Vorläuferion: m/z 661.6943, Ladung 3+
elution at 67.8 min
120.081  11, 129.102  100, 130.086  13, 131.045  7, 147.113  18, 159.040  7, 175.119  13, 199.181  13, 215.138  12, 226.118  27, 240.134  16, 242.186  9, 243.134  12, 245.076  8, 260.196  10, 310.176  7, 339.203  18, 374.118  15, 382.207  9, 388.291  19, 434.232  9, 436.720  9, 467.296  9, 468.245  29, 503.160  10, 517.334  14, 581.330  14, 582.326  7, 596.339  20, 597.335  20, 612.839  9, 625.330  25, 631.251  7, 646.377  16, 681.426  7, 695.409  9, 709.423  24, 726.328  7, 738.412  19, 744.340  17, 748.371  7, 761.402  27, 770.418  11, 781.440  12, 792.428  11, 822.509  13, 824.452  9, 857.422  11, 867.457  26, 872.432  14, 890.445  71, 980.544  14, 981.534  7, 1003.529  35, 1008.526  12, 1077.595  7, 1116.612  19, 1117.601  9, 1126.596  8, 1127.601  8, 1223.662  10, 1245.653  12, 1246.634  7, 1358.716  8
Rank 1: [+43.0058]-DIKPQLELIEDEEKLK [0.99]
PTMs: carbamylation on the N-terminus
Formula: C87H147N21O31
Monoisotopic mass: 1982.0572 Da
Error: +2.0 ppm
Intensity explained: 71%
Cleavages seen: 13 of 15
From protein: Microtubule-associated protein 1B (MAP1B, P46821)
Residues: 853-868
Taxon: Homo sapiens
Order taken from the database: I2-K3, P4-Q5
Ions assigned:
147.113: y1
260.196: y2
388.291: y3
517.334: y4
646.377: y5
761.402: y6
890.445: y7
1003.529: y8
1116.612: y9
1245.653: y10
792.428: y13^2
159.040: b1
625.330: b5
738.412: b6
867.457: b7
434.232: b7^2
980.544: b8
129.102: y1-18
130.086: y1-17
242.186: y2-18
872.432: y7-18
436.720: y7-18^2
382.207: b3-18
240.134: b4-18^2
131.045: a1
597.335: a5
215.138: int(LE-28)
226.118: int(PQ)
243.134: int(LE)
245.076: int(ED)
339.203: int(PQL)
374.118: int(EDE)
467.296: int(IKPQ)
468.245: int(PQLE)
503.160: int(EDEE)
581.330: int(PQLEL)

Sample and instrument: In terms of species, the sample is from Homo sapiens. Experimental condition: clinical group: histologically normal; time: adult; material: spinal cord; extract: basic reversed-phase peptide fractionation; method: basic reversed-phase fractionation, LTQ Orbitrap Elite; fraction: 24. The peptides result from digestion with trypsin. Fragmentation by HCD.